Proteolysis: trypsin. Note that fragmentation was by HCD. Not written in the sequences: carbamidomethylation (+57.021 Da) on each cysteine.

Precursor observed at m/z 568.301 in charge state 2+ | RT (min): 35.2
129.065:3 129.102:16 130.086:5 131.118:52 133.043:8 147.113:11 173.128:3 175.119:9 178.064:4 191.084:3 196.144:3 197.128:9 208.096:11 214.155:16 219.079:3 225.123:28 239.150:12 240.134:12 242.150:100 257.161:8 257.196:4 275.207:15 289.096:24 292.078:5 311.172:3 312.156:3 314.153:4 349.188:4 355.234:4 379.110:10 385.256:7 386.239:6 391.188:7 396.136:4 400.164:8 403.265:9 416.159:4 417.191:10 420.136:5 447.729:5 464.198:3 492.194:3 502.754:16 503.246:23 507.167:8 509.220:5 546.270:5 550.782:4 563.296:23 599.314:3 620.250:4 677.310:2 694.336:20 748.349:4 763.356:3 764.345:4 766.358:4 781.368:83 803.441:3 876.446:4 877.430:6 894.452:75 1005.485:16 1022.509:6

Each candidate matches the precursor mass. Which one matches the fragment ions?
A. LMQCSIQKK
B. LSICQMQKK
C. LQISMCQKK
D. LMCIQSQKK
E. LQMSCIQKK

Answer: C (LQISMCQKK). b and y ions with a match: 5 for A, 4 for B, 12 for C, 4 for D and 8 for E.

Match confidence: 99%
Explained peaks:
129.102 y1-H2O
130.086 y1-NH3
133.043 immonium C(cam)
147.113 y1
191.084 internal-SM-CO
214.155 a2
219.079 internal-SM
225.123 b2-NH3
242.150 b2
257.161 internal-QK
257.196 y2-H2O
275.207 y2
289.096 internal-CQ
292.078 internal-MC
355.234 b3
379.110 internal-SMC
385.256 y3-H2O
386.239 y3-NH3
391.188 y6++
403.265 y3
417.191 internal-CQK
420.136 internal-MCQ
447.729 y7++
492.194 internal-ISMC
502.754 y8-H2O++
503.246 y8-NH3++
507.167 internal-SMCQ
546.270 y4-NH3
563.296 y4
677.310 y5-NH3
694.336 y5
763.356 y6-H2O
764.345 y6-NH3
781.368 y6
876.446 y7-H2O
877.430 y7-NH3
894.452 y7
1005.485 y8-NH3
1022.509 y8